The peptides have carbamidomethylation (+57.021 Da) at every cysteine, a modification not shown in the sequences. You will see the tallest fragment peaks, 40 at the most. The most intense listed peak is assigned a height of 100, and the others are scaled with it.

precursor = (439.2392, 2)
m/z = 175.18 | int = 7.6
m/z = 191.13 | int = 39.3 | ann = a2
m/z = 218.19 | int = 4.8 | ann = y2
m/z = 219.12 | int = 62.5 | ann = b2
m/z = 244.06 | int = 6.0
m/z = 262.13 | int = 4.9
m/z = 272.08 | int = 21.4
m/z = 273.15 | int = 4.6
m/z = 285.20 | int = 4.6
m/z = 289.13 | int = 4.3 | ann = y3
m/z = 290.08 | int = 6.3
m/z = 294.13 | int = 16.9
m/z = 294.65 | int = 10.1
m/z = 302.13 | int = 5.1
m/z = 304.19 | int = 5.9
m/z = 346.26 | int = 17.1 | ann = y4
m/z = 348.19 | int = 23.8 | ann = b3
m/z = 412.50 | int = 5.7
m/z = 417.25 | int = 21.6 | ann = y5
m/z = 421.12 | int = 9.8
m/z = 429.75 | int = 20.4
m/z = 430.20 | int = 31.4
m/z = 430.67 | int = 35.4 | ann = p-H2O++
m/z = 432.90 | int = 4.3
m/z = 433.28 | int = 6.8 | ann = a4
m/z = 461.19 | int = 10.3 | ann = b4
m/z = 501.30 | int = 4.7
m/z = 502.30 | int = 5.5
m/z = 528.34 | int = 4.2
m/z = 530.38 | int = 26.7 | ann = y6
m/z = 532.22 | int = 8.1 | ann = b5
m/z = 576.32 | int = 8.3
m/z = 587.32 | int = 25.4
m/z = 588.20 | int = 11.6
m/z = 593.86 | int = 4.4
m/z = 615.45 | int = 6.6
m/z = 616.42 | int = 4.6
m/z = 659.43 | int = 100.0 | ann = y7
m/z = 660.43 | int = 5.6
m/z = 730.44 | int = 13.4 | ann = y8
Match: FAELAGAAK (prob. 0.99)
Chemical formula: C40H64N10O12; Theoretical neutral mass: 876.4705 Da; Matched intensity: 60%; Protein's organism: Prymnesium parvum; Neutral mass: 876.464 Da; Residues whose order the peaks leave open: A8-K9

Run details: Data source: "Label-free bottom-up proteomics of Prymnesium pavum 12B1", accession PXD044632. Sampled organism(s): Prymnesium parvum. Sample details: strain: 12B1; material: lyophilized cell pellet; extract: tryptic peptides (urea/SDS lysate). The protein sample was treated with trypsin for digestion. The fragmentation method was CID, and the measurements were made on Orbitrap Fusion. The fragment scans are low resolution (about ±0.5 m/z).